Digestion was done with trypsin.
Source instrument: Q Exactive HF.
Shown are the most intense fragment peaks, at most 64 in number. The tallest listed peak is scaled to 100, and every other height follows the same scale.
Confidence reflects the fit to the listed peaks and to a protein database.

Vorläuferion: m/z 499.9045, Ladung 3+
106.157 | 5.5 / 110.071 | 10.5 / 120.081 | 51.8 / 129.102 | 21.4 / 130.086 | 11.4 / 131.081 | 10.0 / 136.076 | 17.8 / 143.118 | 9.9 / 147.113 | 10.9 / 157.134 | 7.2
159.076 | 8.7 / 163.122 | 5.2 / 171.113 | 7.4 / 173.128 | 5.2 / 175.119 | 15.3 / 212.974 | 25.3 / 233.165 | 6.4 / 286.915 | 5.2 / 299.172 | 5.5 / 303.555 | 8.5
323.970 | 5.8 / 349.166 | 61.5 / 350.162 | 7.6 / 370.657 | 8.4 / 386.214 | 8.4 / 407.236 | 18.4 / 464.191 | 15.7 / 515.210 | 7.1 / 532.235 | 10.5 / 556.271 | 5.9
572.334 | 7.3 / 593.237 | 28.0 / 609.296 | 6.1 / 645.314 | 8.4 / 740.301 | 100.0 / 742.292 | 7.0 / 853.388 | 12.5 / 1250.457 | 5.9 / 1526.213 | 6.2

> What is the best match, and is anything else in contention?
1. ASSTANLIFEDC[Propionamide]R (0.99)

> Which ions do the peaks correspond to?
y5: 740.301
y2: 349.166
imm(F): 120.081
y4: 593.237
y3: 464.191
y1: 175.119
y6: 853.388
b6: 532.235
a2: 131.081
b2: 159.076
b7: 645.314
y5²⁺: 370.657
b6-NH3: 515.210
internal ANL: 299.172